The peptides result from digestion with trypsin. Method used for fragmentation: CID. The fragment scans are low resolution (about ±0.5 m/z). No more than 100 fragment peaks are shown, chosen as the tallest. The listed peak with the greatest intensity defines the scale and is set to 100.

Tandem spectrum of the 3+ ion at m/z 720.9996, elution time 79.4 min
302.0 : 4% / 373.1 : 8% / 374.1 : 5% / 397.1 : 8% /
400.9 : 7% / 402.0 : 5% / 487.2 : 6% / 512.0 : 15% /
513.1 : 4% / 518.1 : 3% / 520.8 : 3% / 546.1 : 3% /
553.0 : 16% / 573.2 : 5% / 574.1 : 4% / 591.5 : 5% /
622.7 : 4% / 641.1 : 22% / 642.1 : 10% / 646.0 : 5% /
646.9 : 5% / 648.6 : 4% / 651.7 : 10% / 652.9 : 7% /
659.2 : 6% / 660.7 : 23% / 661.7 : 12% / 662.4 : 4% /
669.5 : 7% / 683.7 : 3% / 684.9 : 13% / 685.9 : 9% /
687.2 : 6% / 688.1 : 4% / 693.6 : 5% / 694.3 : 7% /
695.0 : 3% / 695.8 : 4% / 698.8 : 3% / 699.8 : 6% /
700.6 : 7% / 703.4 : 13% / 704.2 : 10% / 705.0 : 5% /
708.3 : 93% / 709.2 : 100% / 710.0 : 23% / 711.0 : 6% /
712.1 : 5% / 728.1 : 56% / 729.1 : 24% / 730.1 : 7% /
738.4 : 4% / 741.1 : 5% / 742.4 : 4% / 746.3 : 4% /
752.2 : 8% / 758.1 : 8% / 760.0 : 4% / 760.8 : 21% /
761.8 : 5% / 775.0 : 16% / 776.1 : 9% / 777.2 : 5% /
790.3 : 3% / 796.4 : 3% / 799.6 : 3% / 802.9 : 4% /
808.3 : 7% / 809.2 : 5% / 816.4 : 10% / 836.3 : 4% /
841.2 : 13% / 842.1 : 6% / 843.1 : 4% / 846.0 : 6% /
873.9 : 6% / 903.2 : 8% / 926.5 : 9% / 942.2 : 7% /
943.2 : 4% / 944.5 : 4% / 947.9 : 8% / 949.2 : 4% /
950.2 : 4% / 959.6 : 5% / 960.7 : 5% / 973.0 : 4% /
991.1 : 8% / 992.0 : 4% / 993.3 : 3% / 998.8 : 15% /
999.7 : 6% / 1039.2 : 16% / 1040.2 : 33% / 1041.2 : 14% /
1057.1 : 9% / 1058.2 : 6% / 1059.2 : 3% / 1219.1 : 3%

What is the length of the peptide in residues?
The peptide is 19 residues long.

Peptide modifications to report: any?
None.

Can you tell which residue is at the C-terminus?
Lysine, symbol K.

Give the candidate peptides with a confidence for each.
1. QAFDEAISELDTLSEDSYK: near certain

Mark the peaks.
y3: 397.1
y4: 512.0
y5: 641.1
y6: 728.1
y7: 841.2
y9: 1057.1
y12 2+: 693.6
b10 2+: 553.0
b12 2+: 660.7
b14 2+: 760.8
b17 2+: 926.5
y9-NH3: 1040.2
y12-H2O 2+: 684.9
b12-H2O 2+: 651.7
b13-H2O 2+: 708.3
b15-H2O 2+: 816.4
b18-H2O 2+: 998.8
y4 iso1: 513.1
y5 iso1: 642.1
y6 iso1: 729.1
y7 iso1: 842.1
y9-NH3 iso1: 1041.2
y9 iso1: 1058.2

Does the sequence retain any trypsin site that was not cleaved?
Count: 0.

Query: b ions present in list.
b10, b12, b14 and b17.

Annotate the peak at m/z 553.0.
The peak at m/z 553.0 is b10 2+: the first 10 residues (QAFDEAISEL), charge 2+.